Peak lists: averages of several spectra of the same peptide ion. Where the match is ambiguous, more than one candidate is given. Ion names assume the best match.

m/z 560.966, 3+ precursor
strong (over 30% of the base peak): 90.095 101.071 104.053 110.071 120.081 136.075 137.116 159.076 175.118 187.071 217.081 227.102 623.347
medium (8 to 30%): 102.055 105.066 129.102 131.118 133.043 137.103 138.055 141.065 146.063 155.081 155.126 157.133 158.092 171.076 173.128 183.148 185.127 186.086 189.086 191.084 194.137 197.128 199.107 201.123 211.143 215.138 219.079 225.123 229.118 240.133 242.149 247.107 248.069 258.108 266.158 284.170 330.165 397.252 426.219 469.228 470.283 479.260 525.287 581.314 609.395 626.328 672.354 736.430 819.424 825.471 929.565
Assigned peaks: imm. Q (101.071) | imm. E (102.055) | imm. M (104.053) | imm. Y (136.075) | y1-18 (137.116) | y1 (155.126) | a2 (191.084) | b2 (219.079) | y2-18 (266.158) | y2 (284.170) | internal SEL (330.165) | y3 (397.252) | internal PELE (469.228) | internal YGK(+8.01)I (470.283) | y5 (623.347) | y6 (736.430) | y8 (929.565)
Suggested sequence: MSELQYGK(+8.01)IPELEK(+8.01)
How sure: 99%
Modifications: a heavy SILAC label on K8 and a heavy SILAC label on K14
Monoisotopic mass: 1679.8775 Da
Cleavages seen: 7 of 13
Protein match: Chaperone protein ClpB (clpB, P63284)
Location: 498-511
Protein's organism: Escherichia coli

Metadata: The sample material stems from Escherichia coli. Fragmentation was carried out by HCD.